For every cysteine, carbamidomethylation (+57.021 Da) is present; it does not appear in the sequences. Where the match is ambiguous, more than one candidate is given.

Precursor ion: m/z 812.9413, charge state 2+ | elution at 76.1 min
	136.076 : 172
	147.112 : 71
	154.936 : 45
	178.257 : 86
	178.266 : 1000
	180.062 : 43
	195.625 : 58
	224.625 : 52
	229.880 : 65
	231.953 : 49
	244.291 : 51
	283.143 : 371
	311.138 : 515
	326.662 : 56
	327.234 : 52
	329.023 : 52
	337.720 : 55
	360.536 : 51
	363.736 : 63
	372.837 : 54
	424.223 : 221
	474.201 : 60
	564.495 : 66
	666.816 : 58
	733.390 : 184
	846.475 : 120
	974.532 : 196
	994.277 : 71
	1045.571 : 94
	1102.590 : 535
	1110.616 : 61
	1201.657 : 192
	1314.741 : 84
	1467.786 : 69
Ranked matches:
1. YFLVGAGAIGCE[Methyl]LLK - probable, 85%
PTMs: methylation on E12 | Calculated monoisotopic mass: 1623.8695 Da | Mass error: -0.9 ppm | Cleavages seen: 8 of 14 | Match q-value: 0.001 | Protein: Ubiquitin-like modifier-activating enzyme 1 (UBA1, A0A096N6N8) | Measured neutral mass: 1623.868 Da | Residues whose order the peaks leave open: Y1-F2, G7-A8, G10-L14
Fragment ions: [(136.08, "Imm-Y"), (147.11, "y1"), (283.14, "a2"), (311.14, "b2"), (424.22, "b3"), (474.20, "int IGCE[Methyl]"), (733.39, "y6"), (846.48, "y7"), (974.53, "y9"), (1045.57, "y10"), (1102.59, "y11"), (1201.66, "y12"), (1314.74, "y13")]

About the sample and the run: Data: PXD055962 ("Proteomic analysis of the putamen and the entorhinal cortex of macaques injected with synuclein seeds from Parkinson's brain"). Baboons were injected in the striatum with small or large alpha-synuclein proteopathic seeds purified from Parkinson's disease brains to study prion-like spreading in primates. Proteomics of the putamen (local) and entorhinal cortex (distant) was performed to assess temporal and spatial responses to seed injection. Recorded for this sample: organism: Papio (baboon). Protease used: trypsin. Instrument: Orbitrap Fusion Lumos (fragmentation by HCD).